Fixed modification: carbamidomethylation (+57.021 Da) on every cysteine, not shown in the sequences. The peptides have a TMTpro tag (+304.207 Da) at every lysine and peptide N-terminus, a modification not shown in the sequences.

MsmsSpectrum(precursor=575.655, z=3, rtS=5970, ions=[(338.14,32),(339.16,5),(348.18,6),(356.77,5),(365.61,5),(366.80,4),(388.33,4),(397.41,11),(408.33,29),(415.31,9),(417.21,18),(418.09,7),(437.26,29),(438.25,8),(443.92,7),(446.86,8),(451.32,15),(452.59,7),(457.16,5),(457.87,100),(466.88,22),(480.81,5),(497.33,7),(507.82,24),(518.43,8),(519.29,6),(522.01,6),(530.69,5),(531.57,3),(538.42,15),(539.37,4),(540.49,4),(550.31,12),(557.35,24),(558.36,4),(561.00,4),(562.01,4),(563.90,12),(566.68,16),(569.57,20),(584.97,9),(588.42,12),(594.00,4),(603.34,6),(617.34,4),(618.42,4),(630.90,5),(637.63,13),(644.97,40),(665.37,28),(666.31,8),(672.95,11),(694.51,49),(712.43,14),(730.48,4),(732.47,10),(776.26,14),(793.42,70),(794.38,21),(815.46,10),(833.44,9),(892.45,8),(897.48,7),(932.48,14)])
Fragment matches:
338.14 → y2
397.41 → y6++
437.26 → y3
438.25 → y3 iso1
446.86 → y7++
457.87 → b6-H2O++
466.88 → b6++
497.33 → y8++
550.31 → y4
588.42 → b8++
603.34 → b3
644.97 → b9++
665.37 → y5
666.31 → y5 iso1
694.51 → b10++
732.47 → b4
793.42 → y6
794.38 → y6 iso1
815.46 → b5-H2O
833.44 → b5
892.45 → y7
932.48 → b6
Ranking: {"IGQETVQDIVYR": "near certain, 99%"}
Modifications: only the fixed ones | Elemental formula: C70[13C]7H126N18[15N]2O24 | Calculated monoisotopic mass: 1723.9429 Da | Explained intensity: 58% | Bond coverage: 8 of 11 | Source protein: Mediator of RNA polymerase II transcription subunit 30 (MED30, Q96HR3) | Organism: Homo sapiens | Observed mass: 1723.943 Da | Order not shown by the fragments: I1-Q3, Y11-R12

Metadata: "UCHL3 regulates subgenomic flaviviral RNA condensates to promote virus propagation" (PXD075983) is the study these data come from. The sample analysed here came from Homo sapiens. Sample conditions: strain: HEK293; material: streptavidin pulldown of cell lysate; extract: biotinylated proteins (BASU proximity labelling, streptavidin enrichment); mixed conditions: ZIKV sfRNA-BoxB or control RNA motif, Zika virus or mock infection. The protease used was trypsin. Instrument: Q Exactive HF, CID. The fragment scans are low resolution (about ±0.5 m/z).